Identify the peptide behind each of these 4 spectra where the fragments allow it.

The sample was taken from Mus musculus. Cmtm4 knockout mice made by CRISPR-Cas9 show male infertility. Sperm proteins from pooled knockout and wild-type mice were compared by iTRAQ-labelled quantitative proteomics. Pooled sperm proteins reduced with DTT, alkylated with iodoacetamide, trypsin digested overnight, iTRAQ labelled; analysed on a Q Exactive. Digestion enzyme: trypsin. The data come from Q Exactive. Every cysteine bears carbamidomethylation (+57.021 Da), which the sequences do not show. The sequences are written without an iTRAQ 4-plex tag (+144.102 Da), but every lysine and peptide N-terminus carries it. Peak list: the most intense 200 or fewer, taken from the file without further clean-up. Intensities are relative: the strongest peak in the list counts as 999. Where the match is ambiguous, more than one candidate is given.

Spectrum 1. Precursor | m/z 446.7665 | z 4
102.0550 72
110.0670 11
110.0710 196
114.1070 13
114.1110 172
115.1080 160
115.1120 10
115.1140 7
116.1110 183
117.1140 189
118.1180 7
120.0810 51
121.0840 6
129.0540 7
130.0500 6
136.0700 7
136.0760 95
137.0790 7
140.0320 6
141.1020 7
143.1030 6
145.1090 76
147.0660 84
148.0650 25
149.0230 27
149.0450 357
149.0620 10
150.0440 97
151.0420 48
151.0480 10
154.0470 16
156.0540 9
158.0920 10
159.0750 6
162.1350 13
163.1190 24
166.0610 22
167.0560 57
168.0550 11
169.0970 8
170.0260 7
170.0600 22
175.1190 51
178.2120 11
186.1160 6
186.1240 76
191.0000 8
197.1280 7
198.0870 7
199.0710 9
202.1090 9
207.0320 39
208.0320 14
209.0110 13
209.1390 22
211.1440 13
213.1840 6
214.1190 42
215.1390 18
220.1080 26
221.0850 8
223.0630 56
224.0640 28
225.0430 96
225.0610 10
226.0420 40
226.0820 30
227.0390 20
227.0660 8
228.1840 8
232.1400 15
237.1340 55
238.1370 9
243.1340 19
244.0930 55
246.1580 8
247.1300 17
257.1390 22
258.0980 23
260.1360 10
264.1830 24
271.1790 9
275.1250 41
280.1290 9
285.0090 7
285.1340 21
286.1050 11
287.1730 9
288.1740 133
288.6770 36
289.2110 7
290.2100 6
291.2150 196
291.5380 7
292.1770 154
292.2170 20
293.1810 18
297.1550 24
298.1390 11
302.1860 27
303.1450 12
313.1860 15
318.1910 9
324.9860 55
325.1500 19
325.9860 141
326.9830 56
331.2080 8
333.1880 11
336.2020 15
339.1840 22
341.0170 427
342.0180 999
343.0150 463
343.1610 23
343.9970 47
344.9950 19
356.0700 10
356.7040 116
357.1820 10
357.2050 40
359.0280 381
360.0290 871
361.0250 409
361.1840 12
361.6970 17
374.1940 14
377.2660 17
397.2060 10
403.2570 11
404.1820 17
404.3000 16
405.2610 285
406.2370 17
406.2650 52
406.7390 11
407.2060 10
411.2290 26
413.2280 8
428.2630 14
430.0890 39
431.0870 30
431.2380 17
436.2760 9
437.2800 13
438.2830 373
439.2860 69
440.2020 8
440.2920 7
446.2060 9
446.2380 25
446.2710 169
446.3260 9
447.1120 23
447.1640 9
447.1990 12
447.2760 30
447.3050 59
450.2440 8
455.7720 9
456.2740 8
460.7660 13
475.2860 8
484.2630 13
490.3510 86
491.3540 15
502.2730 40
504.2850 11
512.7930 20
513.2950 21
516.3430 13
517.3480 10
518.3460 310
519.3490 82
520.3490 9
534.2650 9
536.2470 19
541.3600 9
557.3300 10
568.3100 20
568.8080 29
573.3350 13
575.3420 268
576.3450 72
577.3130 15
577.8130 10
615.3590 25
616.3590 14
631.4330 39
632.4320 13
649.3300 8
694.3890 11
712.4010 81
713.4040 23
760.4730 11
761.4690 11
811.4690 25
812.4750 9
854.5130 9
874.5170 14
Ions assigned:
ion	m/z
y1	291.22
y2	438.28
y3	575.34
y3(2+)	288.17
y4	712.40
y4(2+)	356.70
y5	811.47
y5(2+)	406.24
y6(2+)	455.77
y7(2+)	512.79
y8(2+)	577.31
b1	292.18
b2	405.26
b3	518.35
b4	631.43
b5	760.47
b6	874.52
y3-18	557.33
y4-18	694.39
y7-17(2+)	504.29
y8-18(2+)	568.31
a1	264.18
a2	377.27
a3	490.35
int NVV	313.19
int ENV-18	325.15
int VVH	336.20
int ENV	343.16
int VHH	374.19
int NVVH	450.24
imm. E	102.06
imm. H	110.07
imm. F	120.08
intact tag	145.11
reporter ion	114.11
reporter ion	114.11
reporter ion	115.11
reporter ion	115.11
reporter ion	115.11
reporter ion	116.11
reporter ion	117.11
reporter ion 13C	118.12
imm. F 13C	121.08
y3(2+) 13C	288.68
y1 13C	292.22
b1 13C	293.18
y4(2+) 13C	357.21
b2 13C	406.27
y5(2+) 13C	406.74
y2 13C	439.29
y2 13C2	440.29
y6(2+) 13C	456.27
a3 13C	491.35
y7(2+) 13C	513.30
b3 13C	519.35
b3 13C2	520.35
y3 13C	576.35
y8(2+) 13C	577.81
b4 13C	632.43
y4 13C	713.40
y5 13C	812.48
Putative peptide: FLLLENVVHHFK
Posterior probability: 0.99
Modifications: only the fixed ones
Explained intensity: 37%
Protein: Inositol hexakisphosphate kinase 1 (Ip6k1, Q6PD10)
Position in protein: 207-218
Measured neutral mass: 1783.037 Da

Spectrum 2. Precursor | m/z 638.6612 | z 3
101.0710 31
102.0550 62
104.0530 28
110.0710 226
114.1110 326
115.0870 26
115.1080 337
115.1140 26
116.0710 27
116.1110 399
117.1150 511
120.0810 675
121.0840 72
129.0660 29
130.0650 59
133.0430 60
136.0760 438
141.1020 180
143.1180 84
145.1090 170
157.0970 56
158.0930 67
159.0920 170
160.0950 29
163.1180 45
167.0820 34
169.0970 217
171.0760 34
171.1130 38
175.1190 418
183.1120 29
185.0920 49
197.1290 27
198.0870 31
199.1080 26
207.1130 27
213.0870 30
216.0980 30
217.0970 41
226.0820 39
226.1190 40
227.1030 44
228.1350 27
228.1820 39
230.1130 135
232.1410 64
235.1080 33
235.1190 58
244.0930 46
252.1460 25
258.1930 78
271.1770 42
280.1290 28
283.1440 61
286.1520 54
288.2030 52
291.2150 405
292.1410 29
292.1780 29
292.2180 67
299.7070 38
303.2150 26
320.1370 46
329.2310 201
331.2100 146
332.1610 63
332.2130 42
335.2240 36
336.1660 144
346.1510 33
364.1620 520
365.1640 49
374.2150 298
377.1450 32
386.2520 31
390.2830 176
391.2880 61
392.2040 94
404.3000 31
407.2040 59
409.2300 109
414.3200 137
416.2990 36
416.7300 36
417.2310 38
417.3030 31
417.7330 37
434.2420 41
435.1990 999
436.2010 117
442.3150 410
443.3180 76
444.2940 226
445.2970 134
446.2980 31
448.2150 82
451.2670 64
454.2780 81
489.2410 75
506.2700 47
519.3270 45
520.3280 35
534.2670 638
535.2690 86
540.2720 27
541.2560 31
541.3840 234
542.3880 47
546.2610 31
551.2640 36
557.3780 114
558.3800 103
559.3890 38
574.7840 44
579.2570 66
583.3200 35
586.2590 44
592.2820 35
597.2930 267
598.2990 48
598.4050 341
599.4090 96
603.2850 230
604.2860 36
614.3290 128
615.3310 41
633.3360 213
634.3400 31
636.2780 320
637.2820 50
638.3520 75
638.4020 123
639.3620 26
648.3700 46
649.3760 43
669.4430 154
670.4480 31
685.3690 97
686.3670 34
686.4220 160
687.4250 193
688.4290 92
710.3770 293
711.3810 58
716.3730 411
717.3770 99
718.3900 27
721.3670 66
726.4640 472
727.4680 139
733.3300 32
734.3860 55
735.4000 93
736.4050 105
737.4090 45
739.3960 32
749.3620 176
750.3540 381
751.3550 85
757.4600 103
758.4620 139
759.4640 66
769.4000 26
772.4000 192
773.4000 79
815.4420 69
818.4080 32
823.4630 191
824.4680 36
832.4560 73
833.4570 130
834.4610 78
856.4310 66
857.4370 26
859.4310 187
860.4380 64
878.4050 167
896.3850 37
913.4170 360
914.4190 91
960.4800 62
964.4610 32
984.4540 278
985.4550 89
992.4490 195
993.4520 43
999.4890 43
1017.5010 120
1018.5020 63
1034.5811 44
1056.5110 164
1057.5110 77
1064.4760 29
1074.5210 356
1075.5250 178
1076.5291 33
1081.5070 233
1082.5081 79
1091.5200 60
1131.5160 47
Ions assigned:
ion	m/z
y1	175.12
y3	409.23
y4	540.27
y5	597.29
y6	710.38
y7	823.46
b1	232.14
b3	448.22
b4	579.26
b5	636.28
b6	749.36
b7	878.41
b8	992.45
b9	1091.52
y1-17	158.09
y3-17	392.20
a4	551.26
a6	721.37
imm. E	102.06
imm. M	104.05
imm. H	110.07
intact tag	145.11
reporter ion	114.11
reporter ion	115.11
reporter ion	115.11
reporter ion	116.11
reporter ion	117.12
y5 13C	598.30
b5 13C	637.28
y6 13C	711.38
y7 13C	824.47
b8 13C	993.45
Putative peptide: SSEMGIENVILGMPHR
Posterior probability: 0.99
Modifications: only the fixed ones
Explained intensity: 22%
Protein: 2-oxoglutarate dehydrogenase-like, mitochondrial (Ogdhl, E9Q7L0)
Position in protein: 303-318
Measured neutral mass: 1912.962 Da

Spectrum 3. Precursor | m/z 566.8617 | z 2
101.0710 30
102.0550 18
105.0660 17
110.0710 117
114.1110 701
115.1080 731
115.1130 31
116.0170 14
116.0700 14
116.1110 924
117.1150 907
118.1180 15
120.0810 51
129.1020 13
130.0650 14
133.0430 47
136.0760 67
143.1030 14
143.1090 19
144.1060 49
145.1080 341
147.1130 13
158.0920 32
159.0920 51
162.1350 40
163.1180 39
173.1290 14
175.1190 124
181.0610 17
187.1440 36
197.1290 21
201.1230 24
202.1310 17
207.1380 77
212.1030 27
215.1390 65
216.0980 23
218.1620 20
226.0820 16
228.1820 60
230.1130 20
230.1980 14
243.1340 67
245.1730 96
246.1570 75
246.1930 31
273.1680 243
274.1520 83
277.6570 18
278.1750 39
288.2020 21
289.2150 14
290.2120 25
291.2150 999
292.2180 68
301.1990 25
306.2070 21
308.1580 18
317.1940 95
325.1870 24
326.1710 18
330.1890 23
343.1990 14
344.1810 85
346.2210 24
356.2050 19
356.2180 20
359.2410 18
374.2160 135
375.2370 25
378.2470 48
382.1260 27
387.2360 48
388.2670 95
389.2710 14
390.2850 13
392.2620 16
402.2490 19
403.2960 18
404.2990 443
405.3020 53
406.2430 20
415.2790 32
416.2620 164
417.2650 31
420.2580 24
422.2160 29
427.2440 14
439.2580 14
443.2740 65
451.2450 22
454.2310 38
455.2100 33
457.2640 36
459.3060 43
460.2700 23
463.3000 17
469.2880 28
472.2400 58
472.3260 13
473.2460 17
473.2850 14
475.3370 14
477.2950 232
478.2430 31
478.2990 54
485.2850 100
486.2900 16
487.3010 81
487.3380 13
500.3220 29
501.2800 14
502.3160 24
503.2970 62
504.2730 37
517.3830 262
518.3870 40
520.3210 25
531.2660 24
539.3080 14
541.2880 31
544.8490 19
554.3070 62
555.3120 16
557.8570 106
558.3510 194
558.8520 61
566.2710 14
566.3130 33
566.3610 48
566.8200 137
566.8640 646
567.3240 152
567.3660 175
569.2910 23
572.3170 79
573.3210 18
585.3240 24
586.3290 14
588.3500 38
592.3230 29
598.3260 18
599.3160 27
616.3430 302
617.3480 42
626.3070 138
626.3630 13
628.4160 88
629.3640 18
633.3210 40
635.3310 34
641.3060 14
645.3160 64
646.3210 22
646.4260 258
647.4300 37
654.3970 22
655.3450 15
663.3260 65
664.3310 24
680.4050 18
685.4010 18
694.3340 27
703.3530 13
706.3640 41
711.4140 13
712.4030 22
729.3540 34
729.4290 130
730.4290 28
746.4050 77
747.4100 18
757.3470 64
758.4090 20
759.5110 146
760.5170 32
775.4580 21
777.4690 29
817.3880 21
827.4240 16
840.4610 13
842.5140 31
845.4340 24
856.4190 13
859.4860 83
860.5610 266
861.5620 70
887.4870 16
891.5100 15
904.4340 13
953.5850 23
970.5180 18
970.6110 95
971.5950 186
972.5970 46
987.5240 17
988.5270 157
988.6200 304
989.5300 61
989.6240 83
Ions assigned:
ion	m/z
y1	291.22
y2	404.30
y3	517.38
y4	646.43
y5	759.51
y6	860.56
b1	273.17
b2	374.22
b3	487.30
b4	616.34
b5	729.43
b6	842.51
y4-18	628.42
b2-18	356.21
b3-18	469.29
b4-17	599.32
b5-18	711.41
b5-17	712.40
a1	245.17
a2	346.22
a3	459.31
a4	588.35
precursor-18(2+)	557.86
precursor-17(2+)	558.35
precursor(2+)	566.86
int TI-28	187.14
int TI-18	197.13
int TI	215.14
int IE	243.13
int TIE-18	326.17
int TIE	344.18
int IEL	356.22
int TIEL	457.26
imm. Q	101.07
imm. E	102.06
intact tag	145.11
reporter ion	114.11
reporter ion	115.11
reporter ion	115.11
reporter ion	116.11
reporter ion	117.12
reporter ion 13C	118.12
y1 13C	292.22
y2 13C	405.30
y3 13C	518.39
precursor-17(2+) 13C	558.85
precursor(2+) 13C	567.37
b4 13C	617.35
y4 13C	647.43
b5 13C	730.43
y5 13C	760.52
y6 13C	861.56
Putative peptide: QTIELLK
Posterior probability: 0.70
Alternatives: QTLEILK (0.30)
Measured neutral mass: 1131.709 Da

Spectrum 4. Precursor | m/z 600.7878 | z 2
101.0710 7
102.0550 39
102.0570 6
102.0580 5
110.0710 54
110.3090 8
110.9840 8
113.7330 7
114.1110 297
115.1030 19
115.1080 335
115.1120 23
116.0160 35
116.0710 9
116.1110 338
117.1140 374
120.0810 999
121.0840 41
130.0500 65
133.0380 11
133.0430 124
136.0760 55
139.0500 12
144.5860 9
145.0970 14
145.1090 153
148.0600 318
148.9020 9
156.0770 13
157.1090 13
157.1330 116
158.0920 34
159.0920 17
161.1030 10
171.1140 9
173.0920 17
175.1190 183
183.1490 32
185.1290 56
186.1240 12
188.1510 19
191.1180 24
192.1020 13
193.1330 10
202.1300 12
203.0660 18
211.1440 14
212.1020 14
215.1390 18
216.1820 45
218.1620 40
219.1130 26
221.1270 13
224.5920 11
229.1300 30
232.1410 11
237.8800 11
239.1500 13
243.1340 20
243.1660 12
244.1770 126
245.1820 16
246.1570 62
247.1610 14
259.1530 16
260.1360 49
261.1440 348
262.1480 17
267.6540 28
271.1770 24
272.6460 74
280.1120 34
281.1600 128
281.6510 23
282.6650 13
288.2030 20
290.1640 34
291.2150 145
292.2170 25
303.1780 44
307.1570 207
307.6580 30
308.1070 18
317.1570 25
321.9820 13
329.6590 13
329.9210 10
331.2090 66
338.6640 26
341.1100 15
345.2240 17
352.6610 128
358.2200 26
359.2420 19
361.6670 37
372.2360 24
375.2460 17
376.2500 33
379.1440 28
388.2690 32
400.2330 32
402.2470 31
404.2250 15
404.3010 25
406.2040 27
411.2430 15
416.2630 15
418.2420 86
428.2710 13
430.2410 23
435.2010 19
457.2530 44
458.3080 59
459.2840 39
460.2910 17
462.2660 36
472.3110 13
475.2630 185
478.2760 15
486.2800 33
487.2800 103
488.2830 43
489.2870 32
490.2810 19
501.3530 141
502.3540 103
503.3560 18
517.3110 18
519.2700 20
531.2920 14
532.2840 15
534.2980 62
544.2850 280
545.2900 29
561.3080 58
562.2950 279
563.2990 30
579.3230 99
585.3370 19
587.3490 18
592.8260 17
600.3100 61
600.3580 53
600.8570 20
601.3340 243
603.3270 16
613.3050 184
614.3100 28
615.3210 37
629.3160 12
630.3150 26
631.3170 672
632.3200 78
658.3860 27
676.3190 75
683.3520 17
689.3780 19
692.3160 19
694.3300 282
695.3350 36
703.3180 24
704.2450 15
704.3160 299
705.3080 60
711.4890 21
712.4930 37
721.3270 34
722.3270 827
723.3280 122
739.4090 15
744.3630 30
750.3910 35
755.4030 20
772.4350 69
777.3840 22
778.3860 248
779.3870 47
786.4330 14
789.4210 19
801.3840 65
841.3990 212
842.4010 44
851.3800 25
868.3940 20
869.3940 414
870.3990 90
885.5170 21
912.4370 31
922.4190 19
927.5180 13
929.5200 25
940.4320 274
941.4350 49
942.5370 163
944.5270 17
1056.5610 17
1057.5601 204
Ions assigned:
ion	m/z
y1	148.06
y2	261.14
b1	244.18
b2	331.21
b3	418.24
b4	475.26
b5	562.30
b6	722.33
b7	869.39
b8	940.43
y1-18	130.05
y2-18	243.13
b3-18	400.23
b4-18	457.25
b5-18	544.29
b6-18	704.32
b7-18	851.38
b8-18	922.42
a1	216.18
a5	534.30
a6	694.33
a7	841.40
a8	912.44
int AL-28	157.13
int AL	185.13
int FA-28	191.12
int FA	219.11
int CF-28	280.11
int CF	308.11
int CFA	379.14
imm. E	102.06
imm. F	120.08
imm. C(cam)	133.04
intact tag	145.11
reporter ion	114.11
reporter ion	115.10
reporter ion	115.11
reporter ion	115.11
reporter ion	116.11
reporter ion	117.11
imm. F 13C	121.08
b1 13C	245.18
y2 13C	262.15
b5-18 13C	545.29
b5 13C	563.30
a6 13C	695.34
b6 13C	723.33
a7 13C	842.40
b7 13C	870.40
b8 13C	941.44
Putative peptide: VSSGSCFALE
Posterior probability: 0.99
Modifications: only the fixed ones
Explained intensity: 56%
Protein: Mitochondrial carrier homolog 1 (Mtch1, Q791T5)
Position in protein: 380-389
Measured neutral mass: 1199.561 Da